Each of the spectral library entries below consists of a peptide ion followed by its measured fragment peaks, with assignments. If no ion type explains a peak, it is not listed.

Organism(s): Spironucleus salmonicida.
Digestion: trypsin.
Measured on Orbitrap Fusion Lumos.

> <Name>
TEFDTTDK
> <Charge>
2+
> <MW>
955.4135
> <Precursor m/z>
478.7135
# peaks
120.081/10 immonium F
129.102/7 y1-H2O
130.086/4 y1-NH3
147.113/5 y1
203.102/73 a2
213.087/4 b2-H2O
231.097/34 b2
262.139/15 y2
263.103/7 int FD
345.176/3 y3-H2O
363.187/15 y3
364.150/4 int FDT
446.224/4 y4-H2O
464.235/32 y4
561.251/3 y5-H2O
579.261/27 y5
708.318/7 y6-H2O
726.329/100 y6
837.362/4 y7-H2O
855.372/10 y7
Confidence in the match: 99%

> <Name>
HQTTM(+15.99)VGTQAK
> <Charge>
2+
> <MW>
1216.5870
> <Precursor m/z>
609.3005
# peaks
147.113/11 y1
248.115/11 b2-H2O
249.099/44 b2-NH3
266.125/100 b2
504.279/19 y5
577.303/90 precursor-CH4SO++
600.295/20 precursor-H2O++
615.254/18 b5
787.433/15 y8-CH4SO
851.431/13 y8
888.480/98 y9-CH4SO
952.479/94 y9
1016.541/13 y10-CH4SO
1063.520/16 y10-NH3
1080.536/37 y10
Confidence in the match: 99%

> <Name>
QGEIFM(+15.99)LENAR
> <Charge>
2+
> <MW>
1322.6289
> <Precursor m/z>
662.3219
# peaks
168.076/15 b2-H2O
169.060/6 b2-NH3
175.118/11 y1
186.087/14 b2
246.155/8 y2
295.109/8 int FM(+15.99)
297.118/24 b3-H2O
298.102/24 b3-NH3
315.129/48 b3
360.197/23 y3
410.202/15 b4-H2O
411.185/27 b4-NH3
448.718/16 y7++
489.240/42 y4
557.267/7 b5-H2O
558.252/15 b5-NH3
602.323/65 y5
653.314/73 precursor-H2O++
685.359/52 y6-CH4SO
705.288/6 b6-NH3
749.357/56 y6
832.427/94 y7-CH4SO
896.426/100 y7
945.511/38 y8-CH4SO
1009.507/24 y8
1074.551/13 y9-CH4SO
1075.555/13 y9-CH4SO isotope
1131.573/13 y10-CH4SO
1138.551/10 y9
1195.575/10 y10
Confidence in the match: 99%

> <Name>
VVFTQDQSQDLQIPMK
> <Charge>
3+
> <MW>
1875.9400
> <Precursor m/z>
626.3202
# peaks
120.080/5 immonium F
147.112/4 y1
171.148/26 a2
199.143/17 b2
201.104/8 int PM-CO
216.097/4 int QS
229.099/3 int PM
244.092/9 int QD
278.152/7 y2
331.123/4 int DQS
357.175/3 int QDL
357.194/3 y3-H2O
375.204/100 y3
447.257/3 b4
473.198/3 int TQDQ
488.289/22 y4
492.206/9 int FTQD
575.315/3 b5
599.319/4 y5-NH3
616.346/10 y5
729.430/19 y6
844.456/30 y7
955.490/4 y8-NH3
972.510/9 y8
1059.550/15 y9
1148.518/4 b10
Confidence in the match: 99%

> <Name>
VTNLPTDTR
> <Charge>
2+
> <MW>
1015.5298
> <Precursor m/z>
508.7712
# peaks
157.109/5 y1-H2O
173.129/8 a2
175.119/43 y1
183.113/5 b2-H2O
276.167/44 y2
297.156/19 b3-H2O
315.166/26 b3
589.294/100 y5
702.378/7 y6
816.419/38 y7
917.468/10 y8
Confidence in the match: 99%